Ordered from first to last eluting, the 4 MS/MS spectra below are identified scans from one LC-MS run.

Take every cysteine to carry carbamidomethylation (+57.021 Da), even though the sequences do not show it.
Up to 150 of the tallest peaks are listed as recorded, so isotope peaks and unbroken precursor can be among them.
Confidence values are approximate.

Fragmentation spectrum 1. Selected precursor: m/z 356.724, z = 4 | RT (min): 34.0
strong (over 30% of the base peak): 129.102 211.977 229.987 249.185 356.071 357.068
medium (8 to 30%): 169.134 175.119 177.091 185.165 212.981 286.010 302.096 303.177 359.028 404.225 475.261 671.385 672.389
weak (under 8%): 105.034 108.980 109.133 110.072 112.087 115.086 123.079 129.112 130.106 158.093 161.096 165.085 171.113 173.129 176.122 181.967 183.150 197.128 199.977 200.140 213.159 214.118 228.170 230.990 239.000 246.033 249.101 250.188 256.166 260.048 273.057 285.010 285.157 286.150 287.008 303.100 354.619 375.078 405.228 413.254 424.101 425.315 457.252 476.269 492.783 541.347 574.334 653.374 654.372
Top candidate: LVKVNAKPVATQR
Match confidence: 99%
Calculated mass: 1422.8671 Da; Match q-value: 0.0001; Species: Leishmania tarentolae
Labelled peaks:
- 112.09: Imm-R-NH3
- 129.11: Imm-R
- 158.09: y1-NH3
- 175.12: y1
- 176.12: y1 M+1
- 185.17: a2
- 213.16: b2
- 285.16: internal VNA
- 286.15: y2-NH3
- 303.18: y2
- 404.23: y3
- 405.23: y3 M+1
- 413.25: internal KVNA
- 457.25: y4-H2O
- 475.26: y4
- 476.27: y4 M+1
- 492.78: y9 2+
- 574.33: y5
- 653.37: y6-H2O
- 654.37: y6-H2O M+1
- 671.39: y6
- 672.39: y6 M+1

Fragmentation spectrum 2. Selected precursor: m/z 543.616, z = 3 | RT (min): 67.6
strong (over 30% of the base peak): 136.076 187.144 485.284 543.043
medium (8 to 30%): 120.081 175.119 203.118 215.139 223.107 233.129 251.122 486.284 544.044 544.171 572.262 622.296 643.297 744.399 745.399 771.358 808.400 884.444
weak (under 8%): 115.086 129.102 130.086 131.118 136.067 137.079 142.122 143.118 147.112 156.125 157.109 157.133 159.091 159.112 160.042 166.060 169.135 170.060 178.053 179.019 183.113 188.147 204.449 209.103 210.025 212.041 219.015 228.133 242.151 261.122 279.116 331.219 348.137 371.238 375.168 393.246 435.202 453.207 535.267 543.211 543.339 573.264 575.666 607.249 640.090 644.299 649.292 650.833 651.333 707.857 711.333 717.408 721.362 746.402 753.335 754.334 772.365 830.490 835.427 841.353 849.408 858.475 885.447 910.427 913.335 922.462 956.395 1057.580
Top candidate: RTLNPYLQAHMER
Match confidence: 99%
Calculated mass: 1627.8253 Da; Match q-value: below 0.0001; Species: Leishmania tarentolae
Labelled peaks:
- 136.08: Imm-Y
- 137.08: Imm-Y M+1
- 157.11: y1-H2O
- 175.12: y1
- 209.10: y3-H2O 2+
- 371.24: b3
- 375.17: internal NPY
- 435.20: y3
- 485.28: b4
- 486.28: b4 M+1
- 572.26: y4
- 573.26: y4 M+1
- 643.30: y5
- 644.30: y5 M+1
- 717.41: a6
- 745.40: b6
- 746.40: b6 M+1
- 754.33: y6-NH3
- 771.36: y6
- 772.37: y6 M+1
- 884.44: y7
- 885.45: y7 M+1
- 1057.58: b9

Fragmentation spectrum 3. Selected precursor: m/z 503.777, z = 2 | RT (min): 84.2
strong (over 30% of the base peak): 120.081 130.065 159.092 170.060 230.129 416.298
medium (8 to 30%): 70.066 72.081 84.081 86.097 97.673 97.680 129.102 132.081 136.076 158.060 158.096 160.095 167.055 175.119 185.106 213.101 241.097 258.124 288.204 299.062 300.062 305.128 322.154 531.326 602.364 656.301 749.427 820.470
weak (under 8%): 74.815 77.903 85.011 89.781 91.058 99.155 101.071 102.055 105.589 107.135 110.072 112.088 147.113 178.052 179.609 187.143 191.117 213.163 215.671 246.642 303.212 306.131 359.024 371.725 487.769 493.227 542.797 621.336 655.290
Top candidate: WAFADIRK
Match confidence: 99%
Calculated mass: 1005.5396 Da; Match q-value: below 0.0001
Labelled peaks:
- 84.08: Imm-K-NH3
- 86.10: Imm-L/I
- 112.09: Imm-R-NH3
- 120.08: Imm-F
- 129.10: y1-H2O
- 147.11: y1
- 159.09: Imm-W
- 160.10: Imm-W M+1
- 230.13: a2
- 258.12: b2
- 303.21: y2
- 416.30: y3
- 531.33: y4
- 602.36: y5
- 749.43: y6
- 820.47: y7

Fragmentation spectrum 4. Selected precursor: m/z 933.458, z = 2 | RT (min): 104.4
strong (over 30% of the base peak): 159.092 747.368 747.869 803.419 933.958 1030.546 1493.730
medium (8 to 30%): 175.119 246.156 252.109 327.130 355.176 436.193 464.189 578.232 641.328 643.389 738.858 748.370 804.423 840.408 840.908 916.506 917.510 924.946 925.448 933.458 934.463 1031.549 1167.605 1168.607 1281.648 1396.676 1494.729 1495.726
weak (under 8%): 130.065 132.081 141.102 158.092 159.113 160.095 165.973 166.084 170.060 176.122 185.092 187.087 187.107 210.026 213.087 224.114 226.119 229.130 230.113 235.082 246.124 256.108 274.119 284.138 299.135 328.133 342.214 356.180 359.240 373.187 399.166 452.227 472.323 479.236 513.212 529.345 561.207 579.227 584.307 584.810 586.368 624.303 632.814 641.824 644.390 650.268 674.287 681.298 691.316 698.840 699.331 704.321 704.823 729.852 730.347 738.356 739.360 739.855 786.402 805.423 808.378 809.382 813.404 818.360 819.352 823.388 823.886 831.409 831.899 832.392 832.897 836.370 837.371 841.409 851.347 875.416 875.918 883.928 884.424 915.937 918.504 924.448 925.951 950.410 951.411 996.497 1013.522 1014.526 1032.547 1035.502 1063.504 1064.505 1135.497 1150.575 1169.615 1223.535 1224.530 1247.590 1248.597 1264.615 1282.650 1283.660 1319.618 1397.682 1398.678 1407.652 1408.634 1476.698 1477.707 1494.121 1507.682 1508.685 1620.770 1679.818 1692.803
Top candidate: VSWPDNHNLCGGGLLAR
Match confidence: 99%
Calculated mass: 1864.9003 Da; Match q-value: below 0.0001; Species: Leishmania tarentolae
Labelled peaks:
- 158.09: y1-NH3
- 159.09: Imm-W
- 159.11: a2
- 160.10: Imm-W M+1
- 175.12: y1
- 176.12: y1 M+1
- 185.09: internal PD-CO
- 187.11: b2
- 213.09: internal PD
- 224.11: internal NH-CO
- 229.13: y2-NH3
- 246.12: internal SW-CO
- 246.16: y2
- 252.11: internal NH
- 256.11: internal SW-H2O
- 274.12: internal SW
- 284.14: internal WP
- 327.13: internal PDN
- 328.13: internal PDN M+1
- 342.21: y3-NH3
- 355.18: b3-H2O
- 356.18: b3-H2O M+1
- 359.24: y3
- 373.19: b3
- 399.17: internal WPD
- 452.23: b4-H2O
- 464.19: internal PDNH
- 472.32: y4
- 479.24: internal NHNL
- 513.21: internal WPDN
- 529.35: y5
- 578.23: internal PDNHN
- 584.31: y11 2+
- 584.81: y11 2+ M+1
- 586.37: y6
- 632.81: y12-NH3 2+
- 641.33: y12 2+
- 641.82: y12 2+ M+1
- 643.39: y7
- 644.39: y7 M+1
- 681.30: b6-H2O
- 691.32: internal PDNHNL
- 698.84: y13 2+
- 738.36: y14-H2O 2+
- 738.86: y14-NH3 2+
- 739.36: y14-NH3 2+ M+1
- 739.86: y14-NH3 2+ M+2
- 747.37: y14 2+
- 747.87: y14 2+ M+1
- 748.37: y14 2+ M+2
- 803.42: y8
- 804.42: y8 M+1
- 805.42: y8 M+2
- 808.38: a7
- 809.38: a7 M+1
- 818.36: b7-H2O
- 831.41: y15-H2O 2+
- 831.90: y15-NH3 2+
- 836.37: b7
- 837.37: b7 M+1
- 840.41: y15 2+
- 840.91: y15 2+ M+1
- 841.41: y15 2+ M+2
- 875.42: y16-NH3 2+
- 875.92: y16-NH3 2+ M+1
- 883.93: y16 2+
- 884.42: y16 2+ M+1
- 916.51: y9
- 917.51: y9 M+1
- 924.45: precursor-H2O 2+
- 924.95: precursor-NH3 2+
- 925.45: precursor-NH3 2+ M+1
- 925.95: precursor-NH3 2+ M+2
- 933.46: precursor 2+
- 933.96: precursor 2+ M+1
- 934.46: precursor 2+ M+2
- 950.41: b8
- 951.41: b8 M+1
- 1013.52: y10-NH3
- 1014.53: y10-NH3 M+1
- 1030.55: y10
- 1031.55: y10 M+1
- 1032.55: y10 M+2
- 1035.50: a9
- 1063.50: b9
- 1064.51: b9 M+1
- 1150.58: y11-NH3
- 1167.61: y11
- 1168.61: y11 M+1
- 1169.62: y11 M+2
- 1223.54: b10
- 1224.53: b10 M+1
- 1264.62: y12-NH3
- 1281.65: y12
- 1282.65: y12 M+1
- 1283.66: y12 M+2
- 1396.68: y13
- 1397.68: y13 M+1
- 1398.68: y13 M+2
- 1476.70: y14-NH3
- 1477.71: y14-NH3 M+1
- 1493.73: y14
- 1494.73: y14 M+1
- 1495.73: y14 M+2
- 1507.68: b14
- 1508.69: b14 M+1
- 1620.77: b15
- 1679.82: y15

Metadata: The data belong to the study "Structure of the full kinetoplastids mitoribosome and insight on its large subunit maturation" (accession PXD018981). The study's record names Leishmania tarentolae and Trypanosoma cruzi cruzi. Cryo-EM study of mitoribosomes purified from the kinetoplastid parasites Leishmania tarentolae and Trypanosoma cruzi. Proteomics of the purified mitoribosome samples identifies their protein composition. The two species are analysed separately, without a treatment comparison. Proteins were proteolysed with trypsin. Fragmentation: HCD; instrument: Q Exactive.